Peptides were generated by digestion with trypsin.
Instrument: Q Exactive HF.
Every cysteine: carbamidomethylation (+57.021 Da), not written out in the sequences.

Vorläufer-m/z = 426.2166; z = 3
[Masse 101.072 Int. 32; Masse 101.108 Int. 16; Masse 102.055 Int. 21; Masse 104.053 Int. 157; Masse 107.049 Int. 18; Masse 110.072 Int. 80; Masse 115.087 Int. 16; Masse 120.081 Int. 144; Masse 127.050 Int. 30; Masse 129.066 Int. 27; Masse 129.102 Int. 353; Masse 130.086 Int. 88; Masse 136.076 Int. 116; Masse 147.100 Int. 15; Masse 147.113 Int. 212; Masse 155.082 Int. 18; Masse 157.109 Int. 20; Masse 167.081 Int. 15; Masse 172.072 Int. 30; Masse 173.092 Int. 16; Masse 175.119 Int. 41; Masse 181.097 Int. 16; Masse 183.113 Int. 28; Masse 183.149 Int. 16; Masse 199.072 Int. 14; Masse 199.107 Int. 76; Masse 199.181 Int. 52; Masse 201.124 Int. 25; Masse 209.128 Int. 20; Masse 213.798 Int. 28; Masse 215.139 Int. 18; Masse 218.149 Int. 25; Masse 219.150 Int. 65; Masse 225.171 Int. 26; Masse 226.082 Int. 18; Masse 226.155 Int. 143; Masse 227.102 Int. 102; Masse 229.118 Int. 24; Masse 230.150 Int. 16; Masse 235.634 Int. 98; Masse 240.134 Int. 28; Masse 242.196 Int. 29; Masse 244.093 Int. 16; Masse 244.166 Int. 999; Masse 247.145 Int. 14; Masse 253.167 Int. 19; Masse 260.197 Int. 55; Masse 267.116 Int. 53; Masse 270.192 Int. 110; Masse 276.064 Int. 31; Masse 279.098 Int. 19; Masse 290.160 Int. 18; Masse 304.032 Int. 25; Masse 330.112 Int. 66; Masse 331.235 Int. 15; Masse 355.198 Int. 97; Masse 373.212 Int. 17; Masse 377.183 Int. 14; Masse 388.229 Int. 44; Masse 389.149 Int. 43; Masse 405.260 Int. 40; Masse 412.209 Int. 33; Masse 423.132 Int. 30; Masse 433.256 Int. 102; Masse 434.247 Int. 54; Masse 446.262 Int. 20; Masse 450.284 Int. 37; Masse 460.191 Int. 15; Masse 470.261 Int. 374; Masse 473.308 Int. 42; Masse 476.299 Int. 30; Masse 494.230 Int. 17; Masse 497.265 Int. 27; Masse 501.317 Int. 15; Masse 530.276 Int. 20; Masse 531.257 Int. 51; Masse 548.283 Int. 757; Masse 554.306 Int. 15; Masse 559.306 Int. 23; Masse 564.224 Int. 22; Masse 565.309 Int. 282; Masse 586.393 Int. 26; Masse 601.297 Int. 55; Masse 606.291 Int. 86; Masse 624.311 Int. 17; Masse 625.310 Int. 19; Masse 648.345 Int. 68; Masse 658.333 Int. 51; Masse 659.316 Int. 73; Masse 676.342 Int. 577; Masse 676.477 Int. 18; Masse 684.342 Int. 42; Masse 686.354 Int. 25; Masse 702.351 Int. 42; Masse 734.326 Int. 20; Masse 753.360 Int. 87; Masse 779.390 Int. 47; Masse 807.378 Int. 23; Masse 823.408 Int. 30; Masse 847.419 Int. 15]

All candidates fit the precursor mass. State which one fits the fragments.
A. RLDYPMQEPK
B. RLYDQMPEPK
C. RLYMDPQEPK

RLYDQMPEPK, option B.

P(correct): 99%
Peak assignments: imm(Q) (101.07), imm(K) (101.11), imm(E) (102.06), imm(M) (104.05), y1-H2O+ (129.10), y1-NH3+ (130.09), imm(Y) (136.08), y1+ (147.11), int. PE-CO (199.11), y2-H2O+ (226.16), int. PE (227.10), y4++ (235.63), a2+ (242.20), int. DQ (244.09), y2+ (244.17), b2-NH3+ (253.17), b2+ (270.19), int. YD (279.10), y3-H2O+ (355.20), y3+ (373.21), a3+ (405.26), b3+ (433.26), y4+ (470.26), b4-H2O+ (530.28), b4-NH3+ (531.26), b4+ (548.28), y5+ (601.30), a5+ (648.35), b5-H2O+ (658.33), b5-NH3+ (659.32), b5+ (676.34), a6+ (779.39), b6+ (807.38)